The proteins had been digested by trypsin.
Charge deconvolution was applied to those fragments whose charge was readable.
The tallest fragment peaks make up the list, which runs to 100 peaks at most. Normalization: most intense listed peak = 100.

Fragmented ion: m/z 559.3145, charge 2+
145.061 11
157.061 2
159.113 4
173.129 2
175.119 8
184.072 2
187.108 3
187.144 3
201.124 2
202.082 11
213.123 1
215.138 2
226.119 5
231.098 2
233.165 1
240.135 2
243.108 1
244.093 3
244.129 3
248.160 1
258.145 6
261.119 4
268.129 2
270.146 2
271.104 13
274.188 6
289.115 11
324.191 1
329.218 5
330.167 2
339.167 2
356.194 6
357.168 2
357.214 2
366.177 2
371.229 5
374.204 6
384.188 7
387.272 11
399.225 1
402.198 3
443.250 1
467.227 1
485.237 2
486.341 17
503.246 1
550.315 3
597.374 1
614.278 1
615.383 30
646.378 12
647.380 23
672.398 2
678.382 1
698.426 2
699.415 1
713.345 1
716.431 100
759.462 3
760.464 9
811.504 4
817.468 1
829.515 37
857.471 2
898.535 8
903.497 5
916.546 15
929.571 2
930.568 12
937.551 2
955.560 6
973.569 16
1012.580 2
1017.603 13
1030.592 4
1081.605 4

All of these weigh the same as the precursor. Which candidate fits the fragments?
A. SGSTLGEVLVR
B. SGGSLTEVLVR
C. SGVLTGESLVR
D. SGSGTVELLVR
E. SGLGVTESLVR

B
Matched b and y ion counts: 10 for A, 15 for B, 8 for C, 8 for D and 7 for E.

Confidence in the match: 0.99
Explained peaks:
175.119 → y1
274.188 → y2
387.272 → y3
486.341 → y4
615.383 → y5
716.431 → y6
829.515 → y7
916.546 → y8
973.569 → y9
1030.592 → y10
145.061 → b2
202.082 → b3
289.115 → b4
402.198 → b5
503.246 → b6
597.374 → y5-H2O
698.426 → y6-H2O
811.504 → y7-H2O
898.535 → y8-H2O
955.560 → y9-H2O
1012.580 → y10-H2O
184.072 → b3-H2O
271.104 → b4-H2O
384.188 → b5-H2O
485.237 → b6-H2O
614.278 → b7-H2O
713.345 → b8-H2O
261.119 → a4
374.204 → a5
550.315 → p-H2O(2+)
173.129 → SL-CO internal
187.144 → LT-CO internal
201.124 → SL internal
215.138 → LT internal
231.098 → TE internal
240.135 → GSL-H2O internal
258.145 → GSL internal
330.167 → TEV internal
443.250 → LTEV internal